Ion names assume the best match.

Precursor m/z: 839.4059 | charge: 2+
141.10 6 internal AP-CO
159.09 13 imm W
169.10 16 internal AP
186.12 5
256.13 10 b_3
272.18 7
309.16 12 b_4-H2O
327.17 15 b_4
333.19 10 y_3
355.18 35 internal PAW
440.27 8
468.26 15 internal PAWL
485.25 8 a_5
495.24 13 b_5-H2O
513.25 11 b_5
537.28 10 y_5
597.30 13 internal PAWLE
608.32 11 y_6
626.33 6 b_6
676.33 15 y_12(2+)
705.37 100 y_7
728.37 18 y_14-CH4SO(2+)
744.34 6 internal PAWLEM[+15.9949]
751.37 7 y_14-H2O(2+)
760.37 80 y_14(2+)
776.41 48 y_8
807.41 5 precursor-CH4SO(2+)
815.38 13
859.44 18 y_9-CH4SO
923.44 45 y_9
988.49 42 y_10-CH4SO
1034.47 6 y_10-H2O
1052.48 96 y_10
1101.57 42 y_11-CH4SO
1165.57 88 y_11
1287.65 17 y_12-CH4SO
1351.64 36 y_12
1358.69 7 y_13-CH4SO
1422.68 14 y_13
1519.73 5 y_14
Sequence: SAPAWLEM[+15.9949]APAGFSAR (0.99)
Modifications: oxidation on M8
Molecular formula: C75H112N20O22S
Precursor mass error: -0.5 ppm
Matched intensity: 97%
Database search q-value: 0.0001
Taxon: Ferrimicrobium acidiphilum
Measured neutral mass: 1676.797 Da

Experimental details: Taxon: Ferrimicrobium acidiphilum DSM 19497. The sample: run type: fraction series; strain: DSM 19497; material: cells; fraction: basic reverse phase fraction 11. For digestion, trypsin was used. Precursors were fragmented using HCD; instrument: Orbitrap Fusion.